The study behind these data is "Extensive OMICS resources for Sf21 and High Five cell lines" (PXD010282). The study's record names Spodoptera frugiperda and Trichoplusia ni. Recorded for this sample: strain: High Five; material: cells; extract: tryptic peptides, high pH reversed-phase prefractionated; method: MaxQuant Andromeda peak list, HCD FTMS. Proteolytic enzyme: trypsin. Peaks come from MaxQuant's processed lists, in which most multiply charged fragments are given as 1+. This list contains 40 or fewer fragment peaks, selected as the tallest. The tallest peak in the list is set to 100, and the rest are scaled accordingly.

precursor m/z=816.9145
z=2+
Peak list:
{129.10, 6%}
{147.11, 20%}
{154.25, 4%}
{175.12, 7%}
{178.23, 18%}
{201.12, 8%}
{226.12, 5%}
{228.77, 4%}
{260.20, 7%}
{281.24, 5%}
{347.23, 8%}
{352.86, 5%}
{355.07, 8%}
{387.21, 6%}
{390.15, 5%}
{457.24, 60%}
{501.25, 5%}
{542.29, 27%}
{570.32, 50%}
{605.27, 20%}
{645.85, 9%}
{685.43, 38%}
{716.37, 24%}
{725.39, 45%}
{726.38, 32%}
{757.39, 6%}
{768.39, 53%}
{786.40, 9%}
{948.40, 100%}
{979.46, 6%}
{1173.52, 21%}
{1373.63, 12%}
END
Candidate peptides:
1. DIDFREGDPQLSLK [high]
Calculated monoisotopic mass: 1631.8155 Da | Explained intensity: 35% | Backbone bonds with an ion: 5 of 13
Annotated peaks: 129.10 y1-H2O | 147.11 y1 | 201.12 a2 | 260.20 y2 | 347.23 y3 | 685.43 y6 | 948.40 b8 | 1173.52 b10 | 1373.63 b12